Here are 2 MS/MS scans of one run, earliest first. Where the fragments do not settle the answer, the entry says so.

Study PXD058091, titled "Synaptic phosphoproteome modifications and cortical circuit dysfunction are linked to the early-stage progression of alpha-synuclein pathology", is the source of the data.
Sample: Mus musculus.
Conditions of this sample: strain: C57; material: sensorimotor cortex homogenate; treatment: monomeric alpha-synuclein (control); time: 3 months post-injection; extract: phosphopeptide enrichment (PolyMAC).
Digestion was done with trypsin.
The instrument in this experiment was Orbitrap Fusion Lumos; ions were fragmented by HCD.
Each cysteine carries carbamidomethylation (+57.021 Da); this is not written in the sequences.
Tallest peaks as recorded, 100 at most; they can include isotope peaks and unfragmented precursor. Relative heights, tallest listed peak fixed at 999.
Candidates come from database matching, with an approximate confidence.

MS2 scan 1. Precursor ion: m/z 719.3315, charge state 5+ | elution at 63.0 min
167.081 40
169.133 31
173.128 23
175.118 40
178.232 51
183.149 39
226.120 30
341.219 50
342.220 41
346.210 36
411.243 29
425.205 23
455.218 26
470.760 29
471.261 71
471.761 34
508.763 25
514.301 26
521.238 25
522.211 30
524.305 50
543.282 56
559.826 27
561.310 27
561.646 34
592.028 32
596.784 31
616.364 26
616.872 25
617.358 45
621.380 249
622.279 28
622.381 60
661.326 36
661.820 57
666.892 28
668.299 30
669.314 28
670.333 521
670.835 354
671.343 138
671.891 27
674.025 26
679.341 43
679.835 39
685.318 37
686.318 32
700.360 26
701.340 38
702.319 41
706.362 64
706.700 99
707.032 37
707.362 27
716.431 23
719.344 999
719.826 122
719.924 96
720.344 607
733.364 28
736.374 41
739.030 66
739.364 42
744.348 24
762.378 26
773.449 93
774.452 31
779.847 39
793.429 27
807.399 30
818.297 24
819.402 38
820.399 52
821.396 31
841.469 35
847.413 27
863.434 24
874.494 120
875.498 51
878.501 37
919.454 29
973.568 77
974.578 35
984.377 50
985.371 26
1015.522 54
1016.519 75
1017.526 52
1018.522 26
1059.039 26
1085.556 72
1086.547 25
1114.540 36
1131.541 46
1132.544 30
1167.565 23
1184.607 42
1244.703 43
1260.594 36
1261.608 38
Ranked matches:
1. TPS(ph)PPEEPSPLPS(ph)PTAS(ph)PNHTLAPASPAPVRPR, probability 40%
2. T(ph)PSPPEEPSPLPS(ph)PTAS(ph)PNHTLAPASPAPVRPR, probability 15%
3. TPS(ph)PPEEPSPLPS(ph)PT(ph)ASPNHTLAPASPAPVRPR, probability 5%
4. TPS(ph)PPEEPS(ph)PLPSPTAS(ph)PNHTLAPASPAPVRPR, probability 5%
Peak assignments (top candidate):
m/z 175.118: y1
m/z 524.305: y10²⁺
m/z 559.826: y11²⁺
m/z 616.364: y12²⁺
m/z 411.243: y12³⁺
m/z 666.892: y13²⁺
m/z 1059.039: y20²⁺
m/z 706.362: y20³⁺
m/z 818.297: b7
m/z 984.377: b9-H2O
m/z 1114.540: b11-H3PO4
m/z 706.700: y20³⁺ iso1
m/z 707.032: y20³⁺ iso2
m/z 707.362: y20³⁺ iso3

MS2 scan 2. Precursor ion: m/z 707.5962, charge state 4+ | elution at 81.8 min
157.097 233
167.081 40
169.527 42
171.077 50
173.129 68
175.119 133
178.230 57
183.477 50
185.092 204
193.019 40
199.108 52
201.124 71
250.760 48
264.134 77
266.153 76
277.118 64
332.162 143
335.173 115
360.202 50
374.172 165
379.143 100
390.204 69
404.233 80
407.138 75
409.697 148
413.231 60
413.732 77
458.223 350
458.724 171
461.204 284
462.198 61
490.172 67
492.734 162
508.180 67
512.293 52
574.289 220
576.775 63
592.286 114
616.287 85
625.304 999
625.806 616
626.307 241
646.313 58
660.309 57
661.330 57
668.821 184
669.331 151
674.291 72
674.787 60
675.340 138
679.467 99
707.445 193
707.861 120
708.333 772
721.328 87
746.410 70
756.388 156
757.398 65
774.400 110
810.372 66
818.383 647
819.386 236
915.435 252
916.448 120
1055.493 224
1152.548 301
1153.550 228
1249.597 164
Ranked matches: not identified